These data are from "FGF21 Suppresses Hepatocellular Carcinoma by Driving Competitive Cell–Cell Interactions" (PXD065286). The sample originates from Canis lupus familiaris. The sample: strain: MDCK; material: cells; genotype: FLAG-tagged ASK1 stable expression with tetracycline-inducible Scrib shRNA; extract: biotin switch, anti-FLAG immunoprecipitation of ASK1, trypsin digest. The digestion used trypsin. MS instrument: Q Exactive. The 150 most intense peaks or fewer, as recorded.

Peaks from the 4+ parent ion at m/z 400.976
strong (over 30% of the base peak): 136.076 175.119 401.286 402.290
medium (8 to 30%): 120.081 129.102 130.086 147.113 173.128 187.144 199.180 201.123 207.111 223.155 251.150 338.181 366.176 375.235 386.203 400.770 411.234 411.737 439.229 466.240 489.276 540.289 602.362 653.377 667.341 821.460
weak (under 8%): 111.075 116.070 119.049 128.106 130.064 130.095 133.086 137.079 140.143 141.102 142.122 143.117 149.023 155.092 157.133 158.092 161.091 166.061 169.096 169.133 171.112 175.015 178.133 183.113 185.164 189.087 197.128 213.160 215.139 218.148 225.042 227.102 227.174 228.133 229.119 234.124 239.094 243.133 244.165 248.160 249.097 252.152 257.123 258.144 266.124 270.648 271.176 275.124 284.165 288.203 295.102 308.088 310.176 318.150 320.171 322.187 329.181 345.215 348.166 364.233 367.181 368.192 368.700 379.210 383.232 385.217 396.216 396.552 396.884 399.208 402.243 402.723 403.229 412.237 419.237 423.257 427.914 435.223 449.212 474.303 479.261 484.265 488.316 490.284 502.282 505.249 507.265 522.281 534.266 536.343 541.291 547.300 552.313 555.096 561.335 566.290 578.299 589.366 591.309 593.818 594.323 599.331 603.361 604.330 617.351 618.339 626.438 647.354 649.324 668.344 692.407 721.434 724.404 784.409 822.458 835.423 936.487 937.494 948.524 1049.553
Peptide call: ITSIHIDPALHQQK, 99%
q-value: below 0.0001
Observed mass: 1599.875 Da
Order not fixed by the main ion series: I1-T2, S3-I4
Marked peaks: 129.102: y1-H2O; 130.086: y1-NH3; 147.113: y1; 187.144: a2; 197.128: b2-H2O; 215.139: b2; 258.144: y2-NH3; 270.648: y4^2; 320.171: int. SIH-H2O; 322.187: int. ALH; 338.181: int. SIH; 364.233: int. IHI; 366.176: int. HID; 367.181: int. HID isotope; 379.210: int. LHQ; 385.217: y3-H2O; 386.203: y3-NH3; 396.216: y10^3; 396.552: y10^3 isotope; 396.884: y10^3 2nd isotope; 402.723: y7-NH3^2; 403.229: y3; 411.234: y7^2; 411.737: y7^2 isotope; 412.237: y7^2 2nd isotope; 419.237: int. PALH; 439.229: int. TSIH; 479.261: int. IHID; 507.265: int. LHQQ; 522.281: y4-H2O; 540.289: y4; 541.291: y4 isotope; 547.300: int. PALHQ; 552.313: b5; 593.818: y10^2; 594.323: y10^2 isotope; 653.377: y5; 724.404: y6; 821.460: y7; 822.458: y7 isotope; 936.487: y8; 937.494: y8 isotope